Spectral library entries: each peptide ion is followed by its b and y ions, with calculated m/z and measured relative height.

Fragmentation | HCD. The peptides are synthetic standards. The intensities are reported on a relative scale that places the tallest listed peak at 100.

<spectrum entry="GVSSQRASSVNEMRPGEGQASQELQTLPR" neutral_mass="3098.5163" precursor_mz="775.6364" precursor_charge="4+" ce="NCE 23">
<mz>776.385 272.172 614.362 1014.979 979.461 856.489 486.303 745.362 727.446 791.700 1187.046 1122.525 1058.495 676.989 984.547 385.256 1071.579 1243.588 653.310 981.816 886.921 705.999 601.792 157.097 915.432 905.763 959.490 175.119 829.394 860.422 364.227 1142.616 536.293 872.081 492.777 1071.024 667.312 1014.002 571.812 975.809 748.686 773.390 480.249 943.458 307.685 537.270 949.481</mz>
<intensity>100 34 31 25 22 21 21 20 18 14 13 12 11 11 10 10 8 7 6 6 5 5 4 4 4 4 4 3 3 3 3 2 2 2 2 2 2 2 2 1 1 1 1 1 1 1 1</intensity>
<label>"y21+++" "y2" "y5" "b20++" "b19++" "y7" "y4" "b14++" "y6" "b23+++" "b23++" "b22++" "b21++" "b20+++" "y8" "y3" "y9" "b24++" "b19+++" "y27+++" "b17++" "b21+++" "b12++" "b2" "b18++" "b26+++" "b10" "y1" "b24+++" "b9" "y6++" "y10" "y9++" "b25+++" "y8++" "y19++" "b13++" "y18++" "y10++" "b28+++" "b22+++" "b8" "b10++" "b27+++" "y5++" "b11++" "y17++"</label>
</spectrum>

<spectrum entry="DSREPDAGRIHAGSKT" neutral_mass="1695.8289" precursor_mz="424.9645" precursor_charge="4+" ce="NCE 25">
<mz>333.189 499.281 700.290 526.597 463.762 403.883 617.800 488.210 412.202 120.066 556.794 463.251 392.214 350.648 527.941 549.270 232.129 585.263 725.345 498.931 359.167 492.728 244.609 483.899 605.320 293.135 386.167 435.881 681.829 335.193 454.888 203.066 653.318 248.160</mz>
<intensity>100 44 43 35 29 28 26 26 24 23 22 20 19 15 13 13 11 9 7 7 6 6 5 5 5 5 4 4 3 3 2 2 2 1</intensity>
<label>"y10+++" "y10++" "b6" "b15+++" "y9++" "y12+++" "b11++" "b4" "b11+++" "y1" "y11++" "y5" "y4" "b6++" "y15+++" "b10++" "y5++" "b5" "b14++" "y14+++" "b3" "b9++" "b4++" "b14+++" "y12++" "b5++" "b7++" "b12+++" "b13++" "y3" "b13+++" "b2" "b12++" "y2"</label>
</spectrum>

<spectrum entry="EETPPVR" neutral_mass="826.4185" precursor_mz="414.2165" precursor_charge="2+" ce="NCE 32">
<mz>468.293 371.240 234.650 569.341 175.119 259.092 274.187 285.174 698.383 360.140</mz>
<intensity>100 86 58 33 19 10 6 2 2 1</intensity>
<label>"y4" "y3" "y4++" "y5" "y1" "b2" "y2" "y5++" "y6" "b3"</label>
</spectrum>